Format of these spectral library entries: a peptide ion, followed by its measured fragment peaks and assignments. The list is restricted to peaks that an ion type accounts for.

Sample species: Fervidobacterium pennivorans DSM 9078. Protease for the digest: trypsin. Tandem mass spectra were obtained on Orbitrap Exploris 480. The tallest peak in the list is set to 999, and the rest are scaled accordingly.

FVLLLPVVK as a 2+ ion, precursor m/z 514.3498
120.081 : 999 = Imm-F
219.149 : 811 = a2+
442.302 : 567 = y4+
781.553 : 347 = y7+
247.144 : 308 = b2+
555.385 : 172 = y5+
197.128 : 147 = internal PV
668.470 : 144 = y6+
246.181 : 140 = y2+
227.175 : 117 = internal LL
296.197 : 114 = internal PVV
129.102 : 100 = y1-H2O+
199.180 : 89 = internal LL-CO
169.133 : 61 = internal PV-CO
360.228 : 54 = b3+
147.113 : 51 = y1+
310.213 : 48 = internal LPV
185.165 : 48 = internal VL-CO
409.278 : 40 = internal LPVV
213.160 : 37 = internal VL
211.144 : 36 = internal LP
423.297 : 28 = internal LLPV
326.243 : 26 = internal VLL
183.149 : 26 = internal LP-CO
340.258 : 24 = internal LLL
130.086 : 22 = y1-NH3+
Confidence: near certain

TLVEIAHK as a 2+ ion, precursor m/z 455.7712
129.102 : 999 = y1-H2O+
187.144 : 702 = a2+
147.113 : 583 = y1+
130.086 : 334 = y1-NH3+
696.403 : 263 = y6+
215.139 : 195 = b2+
597.336 : 124 = y5+
284.171 : 112 = y2+
266.160 : 67 = y2-H2O+
468.291 : 65 = y4+
355.208 : 60 = y3+
Confidence: near certain